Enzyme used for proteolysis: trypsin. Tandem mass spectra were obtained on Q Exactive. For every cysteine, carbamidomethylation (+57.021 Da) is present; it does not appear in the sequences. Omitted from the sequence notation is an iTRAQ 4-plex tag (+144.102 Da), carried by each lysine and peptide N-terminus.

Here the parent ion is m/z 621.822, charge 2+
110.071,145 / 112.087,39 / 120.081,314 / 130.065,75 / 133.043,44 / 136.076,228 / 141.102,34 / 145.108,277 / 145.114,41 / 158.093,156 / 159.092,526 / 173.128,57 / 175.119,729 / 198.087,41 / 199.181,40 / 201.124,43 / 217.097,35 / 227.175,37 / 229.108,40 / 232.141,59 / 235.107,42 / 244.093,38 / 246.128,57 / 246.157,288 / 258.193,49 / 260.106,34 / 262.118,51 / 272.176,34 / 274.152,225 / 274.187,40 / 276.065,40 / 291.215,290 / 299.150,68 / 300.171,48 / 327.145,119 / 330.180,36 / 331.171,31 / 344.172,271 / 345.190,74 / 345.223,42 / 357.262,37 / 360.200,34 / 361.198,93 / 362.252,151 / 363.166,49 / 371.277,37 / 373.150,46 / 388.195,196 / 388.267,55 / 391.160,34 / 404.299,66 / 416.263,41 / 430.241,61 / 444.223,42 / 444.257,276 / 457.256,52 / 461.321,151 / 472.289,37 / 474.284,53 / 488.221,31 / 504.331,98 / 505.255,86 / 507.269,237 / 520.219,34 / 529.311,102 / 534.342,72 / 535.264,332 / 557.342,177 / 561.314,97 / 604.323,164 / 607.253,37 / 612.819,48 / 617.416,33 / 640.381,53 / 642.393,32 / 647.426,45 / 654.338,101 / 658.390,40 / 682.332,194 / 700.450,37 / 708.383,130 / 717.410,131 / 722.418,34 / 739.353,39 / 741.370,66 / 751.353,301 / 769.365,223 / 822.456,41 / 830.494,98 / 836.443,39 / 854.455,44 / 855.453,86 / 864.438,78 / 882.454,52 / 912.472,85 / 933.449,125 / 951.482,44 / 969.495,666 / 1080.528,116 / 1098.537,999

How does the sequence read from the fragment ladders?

The neutral mass of the precursor (m/z 621.822, 2+) is 1241.629 Da.

y ladder from the C-terminus, baseline water + proton = 19.018:
y1 175.119: +156.101 = R
y2 361.198: +186.079 = W
y3 474.284: +113.086 = L/I
y4 561.314: +87.030 = S
y5 708.383: +147.069 = F
y6 855.453: +147.070 = F
y7 912.472: +57.019 = G
y8 969.495: +57.023 = G
From: last y ion; to: whole peptide (MH+); difference: 273.14 = E with the terminal +144.10

b ladder, read from the N-terminal end, beginning with a proton (1.007):
b1 274.152: +273.145 = E with the terminal +144.10
b2 331.171: +57.019 = G
b3 388.195: +57.024 = G
b4 535.264: +147.069 = F
b5 682.332: +147.068 = F
b6 769.365: +87.033 = S
b7 882.454: +113.089 = L/I
What is left from the last b ion to MH+ less water: 342.17 = possibly R + W (order not shown)

The peptide that matches is EGGFFSLWR, with a calculated mass of 1241.631 Da. Caveat: nothing in these steps tells L from I.

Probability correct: 0.99
Fragment annotation:
| m/z | ion |
|---|---|
| 175.119 | y1 |
| 361.198 | y2 |
| 474.284 | y3 |
| 561.314 | y4 |
| 708.383 | y5 |
| 855.453 | y6 |
| 912.472 | y7 |
| 969.495 | y8 |
| 274.152 | b1 |
| 331.171 | b2 |
| 388.195 | b3 |
| 535.264 | b4 |
| 682.332 | b5 |
| 769.365 | b6 |
| 882.454 | b7 |
| 158.093 | y1-17 |
| 344.172 | y2-17 |
| 457.256 | y3-17 |
| 951.482 | y8-18 |
| 751.353 | b6-18 |
| 864.438 | b7-18 |
| 246.157 | a1 |
| 360.200 | a3 |
| 507.269 | a4 |
| 654.338 | a5 |
| 741.370 | a6 |
| 854.455 | a7 |
| 612.819 | prec-18^2+ |
| 173.128 | internal SL-28 |
| 201.124 | internal SL |
| 217.097 | internal FS-18 |
| 235.107 | internal FS |
| 262.118 | internal GGF |
| 272.176 | internal LW-28 |
| 300.171 | internal LW |
| 112.087 | imm. R-17 |
| 120.081 | imm. F |
| 159.092 | imm. W |
| 145.108 | cleaved tag |